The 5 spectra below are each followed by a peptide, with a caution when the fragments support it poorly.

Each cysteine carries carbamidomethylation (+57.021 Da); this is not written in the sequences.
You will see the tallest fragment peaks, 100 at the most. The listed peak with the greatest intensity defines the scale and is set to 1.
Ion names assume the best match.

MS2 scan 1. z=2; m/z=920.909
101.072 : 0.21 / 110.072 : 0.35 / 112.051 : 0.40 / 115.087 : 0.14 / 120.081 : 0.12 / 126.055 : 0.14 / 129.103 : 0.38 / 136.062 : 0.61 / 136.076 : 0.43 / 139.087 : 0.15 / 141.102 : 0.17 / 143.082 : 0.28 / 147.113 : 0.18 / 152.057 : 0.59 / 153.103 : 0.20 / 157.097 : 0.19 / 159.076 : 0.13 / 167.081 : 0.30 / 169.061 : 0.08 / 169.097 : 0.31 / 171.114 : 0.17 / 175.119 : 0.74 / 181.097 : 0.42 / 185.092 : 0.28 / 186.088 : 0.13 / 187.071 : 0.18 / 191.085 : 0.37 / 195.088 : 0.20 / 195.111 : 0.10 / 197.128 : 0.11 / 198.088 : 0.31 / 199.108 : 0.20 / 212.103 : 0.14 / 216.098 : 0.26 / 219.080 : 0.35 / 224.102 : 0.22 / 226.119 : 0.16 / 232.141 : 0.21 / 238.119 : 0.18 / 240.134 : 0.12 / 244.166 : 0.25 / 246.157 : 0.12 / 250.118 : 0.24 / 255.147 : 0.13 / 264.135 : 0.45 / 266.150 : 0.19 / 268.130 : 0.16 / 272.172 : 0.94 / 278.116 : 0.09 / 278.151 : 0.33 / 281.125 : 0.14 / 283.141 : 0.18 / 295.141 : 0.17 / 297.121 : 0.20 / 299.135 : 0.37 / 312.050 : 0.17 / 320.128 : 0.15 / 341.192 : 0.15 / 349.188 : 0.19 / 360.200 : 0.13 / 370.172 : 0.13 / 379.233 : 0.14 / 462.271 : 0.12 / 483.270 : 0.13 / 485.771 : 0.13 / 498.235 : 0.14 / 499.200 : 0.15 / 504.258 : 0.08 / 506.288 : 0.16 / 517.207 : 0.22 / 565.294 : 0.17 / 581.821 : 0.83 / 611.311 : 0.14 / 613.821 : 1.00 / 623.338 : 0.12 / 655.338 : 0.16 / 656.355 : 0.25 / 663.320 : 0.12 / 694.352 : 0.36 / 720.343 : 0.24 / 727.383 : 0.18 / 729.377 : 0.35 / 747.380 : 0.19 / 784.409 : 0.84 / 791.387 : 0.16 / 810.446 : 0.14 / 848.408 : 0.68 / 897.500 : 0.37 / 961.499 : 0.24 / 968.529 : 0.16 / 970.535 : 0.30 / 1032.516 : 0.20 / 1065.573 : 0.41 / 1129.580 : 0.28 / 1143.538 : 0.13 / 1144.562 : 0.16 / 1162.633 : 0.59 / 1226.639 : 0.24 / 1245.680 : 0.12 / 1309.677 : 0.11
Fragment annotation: 175.119 is y1; 186.088 is GAG internal; 191.085 is a2; 219.080 is b2; 246.157 is y2; 266.150 is PPA internal; 320.128 is b3; 360.200 is y3; 379.233 is PPAL internal; 517.207 is b5-H3PO4; 565.294 is y12++; 581.821 is y13-CH4SO++; 613.821 is y13++; 655.338 is y14-H3PO4++; 663.320 is y6; 720.343 is y7; 727.383 is y8-CH4SO; 784.409 is y9-CH4SO; 791.387 is y8; 848.408 is y9; 961.499 is y10; 968.529 is y11-CH4SO; 1032.516 is y11; 1129.580 is y12; 1162.633 is y13-CH4SO; 1226.639 is y13; 1309.677 is y14-H3PO4
Call: SMTNT(ph)PPALGAGGM(ox)VNAR
Match probability: 99%
Other possibilities: none

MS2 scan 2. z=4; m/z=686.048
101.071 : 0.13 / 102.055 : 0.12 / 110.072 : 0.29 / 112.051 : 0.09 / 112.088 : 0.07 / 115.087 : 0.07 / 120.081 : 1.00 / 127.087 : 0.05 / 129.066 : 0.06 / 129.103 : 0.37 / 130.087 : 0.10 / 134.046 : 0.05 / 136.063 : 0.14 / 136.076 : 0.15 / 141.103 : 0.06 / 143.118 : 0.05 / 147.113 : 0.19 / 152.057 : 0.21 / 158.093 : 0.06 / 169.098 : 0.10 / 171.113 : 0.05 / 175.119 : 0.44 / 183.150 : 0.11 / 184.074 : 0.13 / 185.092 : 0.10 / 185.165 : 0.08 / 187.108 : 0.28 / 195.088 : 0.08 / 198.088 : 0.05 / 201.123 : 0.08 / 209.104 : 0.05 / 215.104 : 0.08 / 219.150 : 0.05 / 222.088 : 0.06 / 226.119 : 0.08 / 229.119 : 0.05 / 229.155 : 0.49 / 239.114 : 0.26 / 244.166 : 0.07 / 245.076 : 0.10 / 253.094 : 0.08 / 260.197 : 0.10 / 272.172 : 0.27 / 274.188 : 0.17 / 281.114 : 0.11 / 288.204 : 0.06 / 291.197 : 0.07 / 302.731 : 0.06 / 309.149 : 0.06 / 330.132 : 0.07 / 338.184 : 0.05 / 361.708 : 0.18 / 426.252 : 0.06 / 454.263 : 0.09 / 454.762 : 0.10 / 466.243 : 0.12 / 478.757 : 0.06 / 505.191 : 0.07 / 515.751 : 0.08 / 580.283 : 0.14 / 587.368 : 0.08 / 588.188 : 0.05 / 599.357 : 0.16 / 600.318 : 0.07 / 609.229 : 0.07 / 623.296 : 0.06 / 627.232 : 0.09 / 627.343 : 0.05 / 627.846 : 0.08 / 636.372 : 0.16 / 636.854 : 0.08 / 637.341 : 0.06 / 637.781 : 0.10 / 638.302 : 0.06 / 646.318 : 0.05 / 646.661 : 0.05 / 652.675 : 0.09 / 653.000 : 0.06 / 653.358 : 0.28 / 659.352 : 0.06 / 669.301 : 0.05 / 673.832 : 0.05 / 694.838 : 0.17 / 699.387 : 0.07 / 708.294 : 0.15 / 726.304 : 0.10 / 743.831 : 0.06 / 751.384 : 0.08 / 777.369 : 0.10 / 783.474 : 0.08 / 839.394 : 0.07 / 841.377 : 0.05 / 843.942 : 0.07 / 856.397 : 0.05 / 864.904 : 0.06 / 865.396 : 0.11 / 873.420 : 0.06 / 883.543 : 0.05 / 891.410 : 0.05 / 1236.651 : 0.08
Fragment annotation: 101.071 is immonium Q; 110.072 is immonium H; 112.088 is immonium R-NH3; 136.076 is immonium Y; 158.093 is y1-NH3; 175.119 is y1; 239.114 is b2; 338.184 is y2; 466.243 is y4; 580.283 is y5; 609.229 is b6-H2O; 627.232 is b6; 708.294 is b7-H2O; 726.304 is b7; 777.369 is y8-CH4SO; 839.394 is b8; 841.377 is y8; 891.410 is y9-CH4SO
Call: THADDSVLVGRS(ph)PQDQNGGM(ox)NGAYR
Match probability: 90%
Other possibilities: none

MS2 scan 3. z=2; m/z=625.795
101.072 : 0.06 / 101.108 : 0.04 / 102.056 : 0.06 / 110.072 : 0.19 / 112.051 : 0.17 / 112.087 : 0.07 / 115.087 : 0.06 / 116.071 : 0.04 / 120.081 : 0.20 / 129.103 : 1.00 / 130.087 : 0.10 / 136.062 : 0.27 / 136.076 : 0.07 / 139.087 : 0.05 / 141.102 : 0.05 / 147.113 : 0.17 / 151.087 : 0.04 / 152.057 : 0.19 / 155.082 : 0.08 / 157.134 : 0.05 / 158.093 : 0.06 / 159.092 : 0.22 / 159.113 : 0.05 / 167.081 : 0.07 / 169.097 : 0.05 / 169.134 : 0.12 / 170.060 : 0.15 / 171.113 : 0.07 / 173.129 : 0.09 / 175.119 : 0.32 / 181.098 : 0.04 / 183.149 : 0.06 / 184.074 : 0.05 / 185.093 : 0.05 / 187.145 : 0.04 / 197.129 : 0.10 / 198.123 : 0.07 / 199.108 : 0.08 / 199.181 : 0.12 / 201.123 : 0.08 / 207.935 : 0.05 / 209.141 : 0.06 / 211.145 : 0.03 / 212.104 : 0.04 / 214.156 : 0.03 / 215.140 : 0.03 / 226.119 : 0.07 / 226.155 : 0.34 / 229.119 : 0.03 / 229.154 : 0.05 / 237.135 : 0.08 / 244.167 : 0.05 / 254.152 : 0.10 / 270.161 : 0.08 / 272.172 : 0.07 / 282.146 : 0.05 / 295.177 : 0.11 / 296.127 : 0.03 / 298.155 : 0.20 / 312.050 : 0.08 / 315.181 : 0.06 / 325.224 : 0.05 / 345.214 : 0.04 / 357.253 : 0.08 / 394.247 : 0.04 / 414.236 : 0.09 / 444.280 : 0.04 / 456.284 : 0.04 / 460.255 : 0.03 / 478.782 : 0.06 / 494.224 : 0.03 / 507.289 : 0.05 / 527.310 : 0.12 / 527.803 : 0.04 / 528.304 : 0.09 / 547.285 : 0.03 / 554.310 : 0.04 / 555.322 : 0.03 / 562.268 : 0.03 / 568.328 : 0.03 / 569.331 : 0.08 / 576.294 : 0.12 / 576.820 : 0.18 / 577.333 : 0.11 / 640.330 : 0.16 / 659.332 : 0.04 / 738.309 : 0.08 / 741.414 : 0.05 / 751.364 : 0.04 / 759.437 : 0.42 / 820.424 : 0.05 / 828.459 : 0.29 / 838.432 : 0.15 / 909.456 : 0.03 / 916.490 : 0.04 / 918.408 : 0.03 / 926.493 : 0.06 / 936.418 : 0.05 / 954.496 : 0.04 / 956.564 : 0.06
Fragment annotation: 101.108 is a1; 102.056 is immonium E; 129.103 is y1-H2O; 130.087 is y1-NH3; 147.113 is y1; 159.092 is immonium W; 298.155 is b2-NH3; 315.181 is b2; 345.214 is y3; 414.236 is y4-H3PO4; 640.330 is y6-H3PO4; 738.309 is y6; 838.432 is y8-H3PO4; 936.418 is y8
Call: KWPTPES(ph)PTK
Match probability: 80%
Other possibilities: KWPTPES(ph)TPK (10%)
The order of two neighbouring residues is in doubt.

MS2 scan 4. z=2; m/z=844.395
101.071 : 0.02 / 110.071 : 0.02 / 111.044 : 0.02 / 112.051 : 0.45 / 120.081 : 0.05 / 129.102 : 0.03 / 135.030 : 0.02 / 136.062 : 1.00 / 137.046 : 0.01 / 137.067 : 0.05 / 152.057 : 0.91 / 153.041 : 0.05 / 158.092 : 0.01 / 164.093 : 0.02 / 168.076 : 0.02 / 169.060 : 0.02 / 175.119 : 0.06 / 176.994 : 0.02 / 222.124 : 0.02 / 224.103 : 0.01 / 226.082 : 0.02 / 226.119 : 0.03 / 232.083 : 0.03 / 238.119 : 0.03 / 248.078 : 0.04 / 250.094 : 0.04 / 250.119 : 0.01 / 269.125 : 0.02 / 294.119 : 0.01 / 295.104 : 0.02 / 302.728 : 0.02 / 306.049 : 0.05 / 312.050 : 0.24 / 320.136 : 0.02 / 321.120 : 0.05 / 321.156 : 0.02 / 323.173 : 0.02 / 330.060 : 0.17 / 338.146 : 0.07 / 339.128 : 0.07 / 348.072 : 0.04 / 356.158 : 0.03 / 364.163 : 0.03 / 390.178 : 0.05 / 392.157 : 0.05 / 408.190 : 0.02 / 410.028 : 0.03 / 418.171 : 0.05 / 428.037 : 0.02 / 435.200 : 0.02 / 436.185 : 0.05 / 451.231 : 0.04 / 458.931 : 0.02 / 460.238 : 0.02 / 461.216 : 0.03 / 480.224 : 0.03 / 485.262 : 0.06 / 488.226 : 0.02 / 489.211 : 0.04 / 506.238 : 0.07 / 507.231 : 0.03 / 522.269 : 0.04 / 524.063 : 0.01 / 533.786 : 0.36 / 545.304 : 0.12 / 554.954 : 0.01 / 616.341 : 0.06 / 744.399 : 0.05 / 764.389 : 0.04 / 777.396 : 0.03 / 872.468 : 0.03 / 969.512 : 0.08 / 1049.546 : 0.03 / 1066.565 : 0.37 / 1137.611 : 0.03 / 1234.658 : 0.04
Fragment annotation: 101.071 is a1; 158.092 is a2; 168.076 is b2-H2O; 169.060 is b2-NH3; 175.119 is y1; 269.125 is b3-H2O; 323.173 is PPQ internal; 356.158 is b4-H3PO4; 451.231 is PPQQ internal; 485.262 is y9++; 522.269 is PPQQA internal; 533.786 is y10++; 545.304 is y5; 616.341 is y6; 744.399 is y7; 969.512 is y9; 1049.546 is y10-NH3; 1066.565 is y10; 1137.611 is y11; 1234.658 is y12
Call: QGTS(ph)PAPPQQAPTTAR
Match probability: 55%
Other possibilities: QGT(ph)SPAPPQQAPTTAR (40%)
These differ only in where the modification sits.

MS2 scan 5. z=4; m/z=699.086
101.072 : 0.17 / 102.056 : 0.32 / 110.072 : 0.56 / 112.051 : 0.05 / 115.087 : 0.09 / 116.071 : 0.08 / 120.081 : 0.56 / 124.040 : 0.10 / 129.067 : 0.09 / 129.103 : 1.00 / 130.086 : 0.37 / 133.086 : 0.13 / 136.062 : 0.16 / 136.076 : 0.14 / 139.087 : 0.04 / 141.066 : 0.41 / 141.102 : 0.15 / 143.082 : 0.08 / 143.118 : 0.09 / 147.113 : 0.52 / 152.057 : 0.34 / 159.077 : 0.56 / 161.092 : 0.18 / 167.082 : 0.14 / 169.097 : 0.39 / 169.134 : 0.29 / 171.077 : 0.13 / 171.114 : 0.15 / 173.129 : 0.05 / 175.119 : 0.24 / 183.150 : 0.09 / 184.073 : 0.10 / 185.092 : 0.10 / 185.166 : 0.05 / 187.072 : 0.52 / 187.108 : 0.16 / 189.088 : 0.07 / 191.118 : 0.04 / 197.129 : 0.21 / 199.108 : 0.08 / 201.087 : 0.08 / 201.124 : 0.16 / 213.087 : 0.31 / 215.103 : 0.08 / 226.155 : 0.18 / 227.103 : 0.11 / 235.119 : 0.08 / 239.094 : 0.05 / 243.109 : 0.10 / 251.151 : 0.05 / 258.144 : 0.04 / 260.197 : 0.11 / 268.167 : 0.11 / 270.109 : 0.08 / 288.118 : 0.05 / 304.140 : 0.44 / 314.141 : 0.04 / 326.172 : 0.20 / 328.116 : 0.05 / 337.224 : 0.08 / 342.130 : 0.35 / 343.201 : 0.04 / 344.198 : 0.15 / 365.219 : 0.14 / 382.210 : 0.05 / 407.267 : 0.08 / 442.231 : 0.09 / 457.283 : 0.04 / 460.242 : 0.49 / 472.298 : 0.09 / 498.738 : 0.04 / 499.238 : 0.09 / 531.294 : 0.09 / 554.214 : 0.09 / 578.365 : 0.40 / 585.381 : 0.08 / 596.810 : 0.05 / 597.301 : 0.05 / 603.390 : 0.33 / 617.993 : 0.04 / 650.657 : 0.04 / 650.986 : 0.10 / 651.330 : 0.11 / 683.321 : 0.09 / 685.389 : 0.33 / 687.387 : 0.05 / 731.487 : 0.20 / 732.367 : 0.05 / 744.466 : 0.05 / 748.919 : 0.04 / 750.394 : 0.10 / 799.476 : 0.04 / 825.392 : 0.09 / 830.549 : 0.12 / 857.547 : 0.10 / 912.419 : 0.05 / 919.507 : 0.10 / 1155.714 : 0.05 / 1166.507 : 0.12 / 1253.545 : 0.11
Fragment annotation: 102.056 is immonium E; 120.081 is immonium F; 129.103 is y1-H2O; 130.086 is y1-NH3; 147.113 is y1; 159.077 is a2; 187.072 is b2; 260.197 is y2; 270.109 is b3-H2O; 288.118 is b3; 326.172 is PDL internal; 328.116 is DPD internal; 342.130 is PED internal; 344.198 is PVF internal; 407.267 is y3; 457.283 is PVFL internal; 554.214 is PEDPD internal; 578.365 is y10++; 603.390 is y5; 731.487 is y6; 748.919 is y13++; 830.549 is y7; 1155.714 is y10
Call: GETSGGS(ph)NERLEPEDPDLVKPVFLK
Match probability: 45%
Other possibilities: GETS(ph)GGSNERLEPEDPDLVKPVFLK (40%); GET(ph)SGGSNERLEPEDPDLVKPVFLK (5%)
These differ only in where the modification sits.

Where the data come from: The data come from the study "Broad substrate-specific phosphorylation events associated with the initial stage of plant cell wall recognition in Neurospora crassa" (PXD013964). Material from Neurospora crassa was analysed. Digestion: trypsin. Source instrument: Q Exactive.